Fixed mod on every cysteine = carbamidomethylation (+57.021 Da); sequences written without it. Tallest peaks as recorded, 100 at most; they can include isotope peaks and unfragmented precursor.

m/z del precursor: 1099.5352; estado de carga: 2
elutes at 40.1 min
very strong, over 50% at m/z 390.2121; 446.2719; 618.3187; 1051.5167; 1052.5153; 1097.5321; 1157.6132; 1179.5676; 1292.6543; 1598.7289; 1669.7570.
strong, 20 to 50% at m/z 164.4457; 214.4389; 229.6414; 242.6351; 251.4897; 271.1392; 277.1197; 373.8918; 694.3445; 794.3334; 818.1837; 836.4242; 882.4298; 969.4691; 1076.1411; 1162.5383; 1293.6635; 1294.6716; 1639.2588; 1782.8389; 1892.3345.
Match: ISDSEFNILQSQFAGDKGNK, fairly high
Formula: C95H148N26O34
Theoretical neutral mass: 2197.0651 Da
Precursor error: -4.2 ppm
Explained intensity: 38%
Backbone bonds with an ion: 7 of 19
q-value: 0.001
Species: Flavobacterium johnsoniae
Stretches of unproven order: I1-I8, S11-Q12, F13-A14, G15-D16, K17-G18, N19-K20
Marked peaks:
mz,ion
446.2719,y4
618.3187,y6
836.4242,y8
1051.5167,y10
1179.5676,y11
1292.6543,y12
969.4691,b18^2
1162.5383,y11-17
1052.5153,y10 isotope
1293.6635,y12 isotope
1294.6716,y12 2nd isotope
Likely also present: GVNFIAGDETVQSTSYEINR (2+, m/z 1100.52): b3 271.1392, y7 882.4298, y14 1598.7289, b16 1669.7570, y16 1782.8389

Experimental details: Species sampled: Flavobacterium johnsoniae UW101. Sample details: strain: UW101; extract: SDS-PAGE gel bands, trypsin digest. The enzyme used for digestion was trypsin. The instrument was Orbitrap Fusion Lumos.